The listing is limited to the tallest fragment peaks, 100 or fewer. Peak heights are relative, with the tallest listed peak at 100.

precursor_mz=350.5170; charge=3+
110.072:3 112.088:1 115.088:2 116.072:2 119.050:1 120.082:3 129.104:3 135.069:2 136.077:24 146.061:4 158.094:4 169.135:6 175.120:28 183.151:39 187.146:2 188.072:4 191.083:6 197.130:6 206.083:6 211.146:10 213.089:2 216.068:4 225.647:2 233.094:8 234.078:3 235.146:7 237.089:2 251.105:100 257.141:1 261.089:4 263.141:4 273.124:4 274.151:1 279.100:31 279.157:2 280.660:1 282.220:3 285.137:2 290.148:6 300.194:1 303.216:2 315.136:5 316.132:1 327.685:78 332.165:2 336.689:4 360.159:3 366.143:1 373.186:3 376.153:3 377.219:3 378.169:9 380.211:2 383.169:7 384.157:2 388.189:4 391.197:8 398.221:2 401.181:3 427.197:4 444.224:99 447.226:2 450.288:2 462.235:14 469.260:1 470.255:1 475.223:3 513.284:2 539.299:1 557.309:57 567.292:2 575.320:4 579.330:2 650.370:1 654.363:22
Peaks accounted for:
175.120 y(1) +R
290.148 y(2) +D
391.197 y(3) +T
462.235 y(4) +A
575.320 y(5) +I
336.689 y(6)^2+ +P
279.100 b(2) +DY
378.169 b(3) +V
475.223 b(4) +P
158.094 y(1)-NH3
273.124 y(2)-NH3
373.186 y(3)-H2O
444.224 y(4)-H2O
557.309 y(5)-H2O
279.157 y(5)-H2O^2+
654.363 y(6)-H2O
327.685 y(6)-H2O^2+
377.219 y(7)-H2O^2+
261.089 b(2)-H2O
360.159 b(3)-H2O
251.105 a(2)
447.226 a(4)
169.135 internal VP-CO
183.151 internal PI-CO
197.130 internal VP
211.146 internal PI
235.146 internal YV-CO
263.141 internal YV
112.088 Imm-R-NH3
136.077 Imm-Y
Candidate sequences:
1. DYVPIATDR	99%
Mods: none
Theoretical neutral mass: 1048.5189 Da
Precursor mass error: +9.7 ppm
Matched intensity: 83%
Backbone bonds with an ion: 7 of 8
Protein: G protein-activated inward rectifier potassium channel 4 (KCNJ5, P48544)
Residues: 31-39
Residues the ladder does not order: D1-Y2

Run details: Sampled organism(s): Homo sapiens. The protein sample was treated with trypsin for digestion. Fragmentation was carried out by HCD.